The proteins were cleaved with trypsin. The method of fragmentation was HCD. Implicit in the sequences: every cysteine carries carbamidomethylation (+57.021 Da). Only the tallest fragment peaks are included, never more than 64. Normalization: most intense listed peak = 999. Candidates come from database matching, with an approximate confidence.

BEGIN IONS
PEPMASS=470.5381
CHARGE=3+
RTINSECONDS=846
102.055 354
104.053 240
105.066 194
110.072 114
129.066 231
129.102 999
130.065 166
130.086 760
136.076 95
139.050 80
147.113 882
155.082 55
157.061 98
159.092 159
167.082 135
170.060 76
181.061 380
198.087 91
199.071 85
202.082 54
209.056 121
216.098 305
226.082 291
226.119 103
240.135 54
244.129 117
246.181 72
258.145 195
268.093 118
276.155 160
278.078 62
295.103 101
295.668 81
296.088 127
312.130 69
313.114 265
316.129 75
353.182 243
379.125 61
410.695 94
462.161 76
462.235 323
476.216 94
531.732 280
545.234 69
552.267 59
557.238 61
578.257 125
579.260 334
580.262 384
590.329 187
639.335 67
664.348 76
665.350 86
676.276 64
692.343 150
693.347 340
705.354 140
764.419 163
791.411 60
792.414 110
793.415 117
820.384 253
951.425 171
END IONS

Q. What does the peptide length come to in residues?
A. Residue count: 11.

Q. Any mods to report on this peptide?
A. None.

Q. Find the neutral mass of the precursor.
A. The expression (m/z − 1.00728) × 3 evaluates to 1408.592 Da.

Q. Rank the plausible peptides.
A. ENSQMDDKWEK
ID confidence: confident

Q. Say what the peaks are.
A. 147.11 -> y1, 276.16 -> y2, 462.24 -> y3, 590.33 -> y4, 295.67 -> y4++, 705.35 -> y5, 353.18 -> y5++, 820.38 -> y6, 410.70 -> y6++, 951.43 -> y7, 476.22 -> y7++, 129.10 -> y1-H2O, 130.09 -> y1-NH3, 258.15 -> y2-H2O, 531.73 -> y8-NH3++, 226.08 -> b2-H2O, 313.11 -> b3-H2O, 102.06 -> a1, 216.10 -> a2, 202.08 -> internal NS, 244.13 -> internal DK, 316.13 -> internal WE, 462.16 -> internal SQMD, 545.23 -> internal DDKW, 104.05 -> M immonium, 159.09 -> W immonium

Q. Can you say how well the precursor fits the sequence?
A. Theory gives m/z 470.5382; the error is then -0.3 ppm.

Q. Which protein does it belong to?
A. Vacuolar protein sorting-associated protein 35 (Vps35, Q9EQH3), residues 545 to 555.